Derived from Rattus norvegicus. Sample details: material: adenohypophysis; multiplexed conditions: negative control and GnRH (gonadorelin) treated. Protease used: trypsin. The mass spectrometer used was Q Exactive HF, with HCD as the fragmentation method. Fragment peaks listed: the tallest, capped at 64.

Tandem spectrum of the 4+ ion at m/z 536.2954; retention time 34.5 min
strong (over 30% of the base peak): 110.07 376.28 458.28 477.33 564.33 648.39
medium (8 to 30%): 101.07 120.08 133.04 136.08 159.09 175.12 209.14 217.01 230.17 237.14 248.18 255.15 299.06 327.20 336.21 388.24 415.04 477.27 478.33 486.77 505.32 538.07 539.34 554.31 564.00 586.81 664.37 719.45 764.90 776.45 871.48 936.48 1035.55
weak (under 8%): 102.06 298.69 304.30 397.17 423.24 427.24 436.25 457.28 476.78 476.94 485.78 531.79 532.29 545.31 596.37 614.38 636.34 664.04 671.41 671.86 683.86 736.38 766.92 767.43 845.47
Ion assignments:
mz,ion
376.28,y1 +K[TMT6plex]
477.33,y2 +T
614.38,y3 +H
671.41,y4 +G
336.21,y4++
871.48,y6 +AE
436.25,y6++
485.78,y7++ +V
554.31,y8++ +H
683.86,y10++ +C[Carbamidomethyl]V
388.24,b2 +[TMT6plex]-AS
648.39,b4 +FL
776.45,b5 +Q
936.48,b6 +C[Carbamidomethyl]
1035.55,b7 +V
586.81,b8++ +H
636.34,b9++ +V
671.86,b10++ +A
736.38,b11++ +E
764.90,b12++ +G
596.37,y3-H2O
298.69,y3-H2O++
327.20,y4-H2O++
427.24,y6-H2O++
476.78,y7-H2O++
477.27,y7-NH3++
545.31,y8-H2O++
531.79,precursor-H2O++++
209.14,int. VH-CO
237.14,int. VH
397.17,int. C[Carbamidomethyl]VH
101.07,immonium Q
102.06,immonium E
110.07,immonium H
120.08,immonium F
133.04,immonium C(cam)
230.17,cleaved tag
Assignment: [TMT6plex]-ASFLQC[Carbamidomethyl]VHVAEGHTK[TMT6plex] (0.99)
Mods: a TMT 6/10/11-plex tag on the N-terminus, carbamidomethylation on C6 and a TMT 6/10/11-plex tag on K15
Share of listed intensity explained: 54%
From protein: Kinesin-like protein KIF21A (Kif21a, D3ZCG2)
Protein positions: 1332-1346
Protein's organism: Rattus norvegicus
Precursor neutral mass: 2141.152 Da
Order not shown by the fragments: A1-S2, F3-L4